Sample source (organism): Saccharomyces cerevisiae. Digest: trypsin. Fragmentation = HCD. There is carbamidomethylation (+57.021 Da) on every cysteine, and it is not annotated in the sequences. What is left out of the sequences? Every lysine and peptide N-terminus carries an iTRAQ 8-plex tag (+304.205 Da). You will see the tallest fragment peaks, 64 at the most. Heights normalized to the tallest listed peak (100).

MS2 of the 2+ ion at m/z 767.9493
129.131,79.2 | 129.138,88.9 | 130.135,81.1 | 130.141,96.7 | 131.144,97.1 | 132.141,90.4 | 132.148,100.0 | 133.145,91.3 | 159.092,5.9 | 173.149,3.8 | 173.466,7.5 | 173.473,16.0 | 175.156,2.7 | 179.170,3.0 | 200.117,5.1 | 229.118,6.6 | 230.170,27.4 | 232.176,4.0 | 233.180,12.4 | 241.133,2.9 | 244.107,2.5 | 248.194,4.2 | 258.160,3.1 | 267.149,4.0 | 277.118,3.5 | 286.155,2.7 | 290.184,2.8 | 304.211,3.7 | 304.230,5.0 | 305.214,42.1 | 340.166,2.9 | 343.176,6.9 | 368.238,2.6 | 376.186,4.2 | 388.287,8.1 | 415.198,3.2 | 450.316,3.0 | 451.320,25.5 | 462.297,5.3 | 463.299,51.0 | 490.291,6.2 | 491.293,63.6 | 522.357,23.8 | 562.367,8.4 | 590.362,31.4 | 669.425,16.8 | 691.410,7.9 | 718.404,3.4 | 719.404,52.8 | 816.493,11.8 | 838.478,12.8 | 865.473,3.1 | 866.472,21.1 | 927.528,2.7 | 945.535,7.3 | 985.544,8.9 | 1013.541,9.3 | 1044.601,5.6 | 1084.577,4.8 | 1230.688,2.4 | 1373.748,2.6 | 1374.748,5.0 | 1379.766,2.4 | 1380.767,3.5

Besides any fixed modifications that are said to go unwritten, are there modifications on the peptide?
No, none to report.

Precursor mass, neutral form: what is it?
1533.884 Da, the result of (m/z minus 1.00728) times 2.

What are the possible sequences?
WVEFFAK
Conf.: 0.99

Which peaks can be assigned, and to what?
451.320 -> y1, 522.357 -> y2, 669.425 -> y3, 816.493 -> y4, 945.535 -> y5, 1044.601 -> y6, 491.293 -> b1, 590.362 -> b2, 719.404 -> b3, 866.472 -> b4, 1013.541 -> b5, 1084.577 -> b6, 927.528 -> y5-H2O, 463.299 -> a1, 562.367 -> a2, 691.410 -> a3, 838.478 -> a4, 985.544 -> a5, 376.186 -> int(VEF), 159.092 -> Imm-W, 305.214 -> whole tag

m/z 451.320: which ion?
m/z 451.320 represents y1, namely the last residue (K), charge 1+.

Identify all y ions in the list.
y1, y2, y3, y4, y5 and y6.

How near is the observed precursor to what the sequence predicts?
m/z calculated: 767.9475. Resulting error: +2.3 ppm.

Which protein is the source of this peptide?
Zinc finger chaperone ZPR1 (ZPR1, P53303), residues 421 to 427.